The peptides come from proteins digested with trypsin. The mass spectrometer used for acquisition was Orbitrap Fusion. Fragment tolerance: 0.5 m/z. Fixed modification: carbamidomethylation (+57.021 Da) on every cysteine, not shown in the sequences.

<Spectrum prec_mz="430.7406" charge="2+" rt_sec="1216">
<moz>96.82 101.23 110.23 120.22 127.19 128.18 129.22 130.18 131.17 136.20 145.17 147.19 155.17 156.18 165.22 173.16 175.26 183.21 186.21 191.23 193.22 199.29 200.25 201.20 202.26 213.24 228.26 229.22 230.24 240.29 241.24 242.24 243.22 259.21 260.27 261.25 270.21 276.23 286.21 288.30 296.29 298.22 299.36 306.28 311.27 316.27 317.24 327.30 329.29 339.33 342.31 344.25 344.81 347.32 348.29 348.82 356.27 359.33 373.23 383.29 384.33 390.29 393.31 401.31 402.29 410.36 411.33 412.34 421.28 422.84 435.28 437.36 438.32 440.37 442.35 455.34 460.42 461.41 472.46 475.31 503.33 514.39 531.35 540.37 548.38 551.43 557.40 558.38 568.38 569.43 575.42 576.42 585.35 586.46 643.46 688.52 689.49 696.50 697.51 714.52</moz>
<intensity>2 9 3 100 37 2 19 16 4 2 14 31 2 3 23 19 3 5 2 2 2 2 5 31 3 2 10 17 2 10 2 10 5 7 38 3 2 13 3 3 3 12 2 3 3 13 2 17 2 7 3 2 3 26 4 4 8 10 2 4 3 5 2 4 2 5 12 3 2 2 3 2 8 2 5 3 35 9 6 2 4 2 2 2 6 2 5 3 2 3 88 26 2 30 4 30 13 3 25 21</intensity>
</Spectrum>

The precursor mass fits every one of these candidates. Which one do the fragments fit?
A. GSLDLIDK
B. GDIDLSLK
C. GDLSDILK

B = GDIDLSLK.

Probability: 99%
Identified fragments:
| m/z | ion |
|---|---|
| 575.42 | y5 |
| 260.27 | y2 |
| 460.42 | y4 |
| 147.19 | y1 |
| 688.52 | y6 |
| 347.32 | y3 |
| 576.42 | y5 iso1 |
| 714.52 | b7 |
| 129.22 | y1-H2O |
| 173.16 | b2 |
| 145.17 | a2 |
| 689.49 | y6 iso1 |
| 242.24 | y2-H2O |
| 461.41 | y4 iso1 |
| 557.40 | y5-H2O |
| 442.35 | y4-H2O |
| 401.31 | b4 |
| 383.29 | b4-H2O |
| 696.50 | b7-H2O |
| 286.21 | b3 |
| 329.29 | y3-H2O |
| 155.17 | b2-H2O |
| 514.39 | b5 |